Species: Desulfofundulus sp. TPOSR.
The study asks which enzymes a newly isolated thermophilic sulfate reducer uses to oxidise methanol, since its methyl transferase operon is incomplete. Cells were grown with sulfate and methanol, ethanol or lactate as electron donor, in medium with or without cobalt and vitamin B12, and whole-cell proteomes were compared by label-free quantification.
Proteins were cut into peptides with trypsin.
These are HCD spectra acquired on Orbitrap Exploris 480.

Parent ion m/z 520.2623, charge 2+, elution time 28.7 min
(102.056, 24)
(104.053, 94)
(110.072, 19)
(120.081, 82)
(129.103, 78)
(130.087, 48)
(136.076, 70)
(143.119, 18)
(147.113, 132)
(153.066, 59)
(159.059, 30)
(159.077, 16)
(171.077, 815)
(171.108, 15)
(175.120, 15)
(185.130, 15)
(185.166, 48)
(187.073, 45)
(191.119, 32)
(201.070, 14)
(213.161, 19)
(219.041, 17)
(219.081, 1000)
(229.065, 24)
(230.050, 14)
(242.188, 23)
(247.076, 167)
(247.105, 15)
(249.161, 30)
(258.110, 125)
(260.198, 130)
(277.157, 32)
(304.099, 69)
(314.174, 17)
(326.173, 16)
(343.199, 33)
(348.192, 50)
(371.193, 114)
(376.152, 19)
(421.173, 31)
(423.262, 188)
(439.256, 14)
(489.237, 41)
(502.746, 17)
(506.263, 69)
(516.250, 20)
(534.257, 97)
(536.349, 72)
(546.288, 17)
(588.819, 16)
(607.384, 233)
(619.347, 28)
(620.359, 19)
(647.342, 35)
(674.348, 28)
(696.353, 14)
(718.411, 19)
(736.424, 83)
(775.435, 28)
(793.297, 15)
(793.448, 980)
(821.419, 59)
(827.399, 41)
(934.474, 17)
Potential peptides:
1. DMGEALYLK (99%)
Mods: none
Mass error: +4.3 ppm
Bond coverage: 7 of 8
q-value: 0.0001
Observed mass: 1038.510 Da
Marked peaks:
ion	m/z
a_2	219.081
y_7	793.448
y_5	607.384
y_3	423.262
b_2	247.076
y_1	147.113
y_2	260.198
internal-GEA	258.110
internal-GEAL	371.193
immonium M	104.053
y_6	736.424
y_1-H2O	129.103
y_4	536.349
immonium Y	136.076
b_3	304.099
internal-ALY	348.192
y_1-NH3	130.087
internal-GE	187.073
internal-LY	277.157
internal-LY-CO	249.161
y_7-H2O	775.435
b_2-H2O	229.065
immonium E	102.056
y_2-H2O	242.188
y_6-H2O	718.411
internal-EAL	314.174
internal-GE-CO	159.077
internal-AL	185.130